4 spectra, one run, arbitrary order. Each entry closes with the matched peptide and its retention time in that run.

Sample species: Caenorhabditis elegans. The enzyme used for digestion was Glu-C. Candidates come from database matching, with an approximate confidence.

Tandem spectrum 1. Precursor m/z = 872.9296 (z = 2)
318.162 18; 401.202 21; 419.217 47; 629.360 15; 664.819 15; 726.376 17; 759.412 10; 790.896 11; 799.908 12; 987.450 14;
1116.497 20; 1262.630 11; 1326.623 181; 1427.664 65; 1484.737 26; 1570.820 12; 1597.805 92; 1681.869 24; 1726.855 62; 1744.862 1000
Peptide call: FGLTPIENM(+15.99)LSHQLE (confidence 99%)
Labelled peaks:
| m/z | ion |
|---|---|
| 726.376 | y6 |
| 987.450 | y8 |
| 1116.497 | y9 |
| 1326.623 | y11 |
| 1427.664 | y12 |
| 629.360 | b6 |
| 1484.737 | b13 |
| 1597.805 | b14 |
| 1262.630 | y11-CH4SO |
| 790.896 | b14-NH3++ |
tR = 19.9 min

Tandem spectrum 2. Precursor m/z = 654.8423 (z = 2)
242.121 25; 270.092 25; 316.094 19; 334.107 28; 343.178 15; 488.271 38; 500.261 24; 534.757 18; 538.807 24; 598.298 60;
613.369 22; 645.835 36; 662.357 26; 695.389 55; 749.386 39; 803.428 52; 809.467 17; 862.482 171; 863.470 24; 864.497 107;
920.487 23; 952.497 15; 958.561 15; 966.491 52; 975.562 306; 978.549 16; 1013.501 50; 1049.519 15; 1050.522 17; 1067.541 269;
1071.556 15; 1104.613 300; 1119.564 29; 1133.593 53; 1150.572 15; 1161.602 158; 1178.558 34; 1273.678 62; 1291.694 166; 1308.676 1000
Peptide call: IQTYRSLLEGE (confidence 99%)
Labelled peaks:
| m/z | ion |
|---|---|
| 803.428 | y7 |
| 966.491 | y8 |
| 1067.541 | y9 |
| 598.298 | y10++ |
| 662.357 | b5 |
| 749.386 | b6 |
| 862.482 | b7 |
| 975.562 | b8 |
| 1104.613 | b9 |
| 1049.519 | y9-H2O |
| 1050.522 | y9-NH3 |
| 1178.558 | y10-NH3 |
| 645.835 | precursor-H2O++ |
| 1308.676 | precursor |
tR = 16.3 min

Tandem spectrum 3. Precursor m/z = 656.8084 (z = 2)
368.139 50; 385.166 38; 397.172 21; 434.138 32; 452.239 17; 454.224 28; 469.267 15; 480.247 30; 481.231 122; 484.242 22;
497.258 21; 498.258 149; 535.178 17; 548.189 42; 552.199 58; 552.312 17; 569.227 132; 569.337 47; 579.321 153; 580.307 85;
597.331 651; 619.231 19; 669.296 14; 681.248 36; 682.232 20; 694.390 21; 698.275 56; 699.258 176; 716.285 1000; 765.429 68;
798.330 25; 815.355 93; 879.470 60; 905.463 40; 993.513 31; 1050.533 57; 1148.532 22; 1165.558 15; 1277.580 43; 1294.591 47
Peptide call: QQQIVPANNGDE (confidence 99%)
Labelled peaks:
| m/z | ion |
|---|---|
| 548.189 | y5 |
| 619.231 | y6 |
| 716.285 | y7 |
| 815.355 | y8 |
| 597.331 | b5 |
| 694.390 | b6 |
| 765.429 | b7 |
| 879.470 | b8 |
| 993.513 | b9 |
| 1050.533 | b10 |
| 1165.558 | b11 |
| 698.275 | y7-H2O |
| 699.258 | y7-NH3 |
| 798.330 | y8-NH3 |
| 579.321 | b5-H2O |
| 580.307 | b5-NH3 |
| 1148.532 | b11-NH3 |
| 569.337 | a5 |
tR = 13.0 min

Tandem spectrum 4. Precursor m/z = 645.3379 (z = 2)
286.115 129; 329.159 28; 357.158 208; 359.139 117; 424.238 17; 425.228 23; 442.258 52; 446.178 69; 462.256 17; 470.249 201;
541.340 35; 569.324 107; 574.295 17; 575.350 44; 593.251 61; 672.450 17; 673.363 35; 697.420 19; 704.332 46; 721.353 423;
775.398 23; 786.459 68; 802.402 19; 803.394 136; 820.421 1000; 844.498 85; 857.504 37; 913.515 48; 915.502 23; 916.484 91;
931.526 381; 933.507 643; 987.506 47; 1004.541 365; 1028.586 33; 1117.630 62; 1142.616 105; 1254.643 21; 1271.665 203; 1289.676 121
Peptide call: GDLAIVKFSPNE (confidence 99%)
Labelled peaks:
| m/z | ion |
|---|---|
| 593.251 | y5 |
| 721.353 | y6 |
| 820.421 | y7 |
| 933.507 | y8 |
| 1004.541 | y9 |
| 1117.630 | y10 |
| 569.324 | b6 |
| 697.420 | b7 |
| 844.498 | b8 |
| 931.526 | b9 |
| 1028.586 | b10 |
| 1142.616 | b11 |
| 704.332 | y6-NH3 |
| 802.402 | y7-H2O |
| 803.394 | y7-NH3 |
| 915.502 | y8-H2O |
| 916.484 | y8-NH3 |
| 987.506 | y9-NH3 |
| 913.515 | b9-H2O |
| 1289.676 | precursor |
tR = 17.6 min